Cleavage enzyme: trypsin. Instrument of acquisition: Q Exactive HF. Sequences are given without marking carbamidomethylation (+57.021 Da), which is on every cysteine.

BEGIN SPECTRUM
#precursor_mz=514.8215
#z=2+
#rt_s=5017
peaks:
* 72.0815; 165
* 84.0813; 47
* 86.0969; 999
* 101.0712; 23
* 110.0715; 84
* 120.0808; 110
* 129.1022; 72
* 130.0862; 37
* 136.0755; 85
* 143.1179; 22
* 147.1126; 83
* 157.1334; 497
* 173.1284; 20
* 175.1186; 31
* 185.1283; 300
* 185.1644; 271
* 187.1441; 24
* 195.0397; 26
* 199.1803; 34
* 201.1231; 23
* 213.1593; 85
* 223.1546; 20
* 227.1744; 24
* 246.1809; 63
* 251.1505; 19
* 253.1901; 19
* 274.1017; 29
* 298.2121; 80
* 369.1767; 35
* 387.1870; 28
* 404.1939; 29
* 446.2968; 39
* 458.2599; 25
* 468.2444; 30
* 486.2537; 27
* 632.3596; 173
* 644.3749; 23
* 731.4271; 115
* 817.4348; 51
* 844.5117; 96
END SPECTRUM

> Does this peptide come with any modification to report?
No, there is none to report.

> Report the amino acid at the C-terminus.
The residue is lysine (K).

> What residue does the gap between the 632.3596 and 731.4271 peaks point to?
A gap of 99.0675 fits valine (V), residue mass 99.0684.

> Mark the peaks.
147.1126 → y1 +K
246.1809 → y2 +V
446.2968 → y4 +SI
632.3596 → y6 +GE
731.4271 → y7 +V
844.5117 → y8 +L
185.1283 → b2 +AI
298.2121 → b3 +L
129.1022 → y1-H2O
130.0862 → y1-NH3
157.1334 → a2
173.1284 → internal-SI-CO
185.1644 → internal-LV-CO
199.1803 → internal-IL-CO
201.1231 → internal-SI
213.1593 → internal-LV
227.1744 → internal-IL
274.1017 → internal-GES
387.1870 → internal-GESI
72.0815 → imm. V
84.0813 → imm. K-NH3
86.0969 → imm. L/I

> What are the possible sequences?
AILVGESIVK [0.99]

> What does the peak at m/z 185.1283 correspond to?
Peak at m/z 185.1283, assigned b2: the first 2 residues (AI), charge 1+.

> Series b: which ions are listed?
b2 and b3.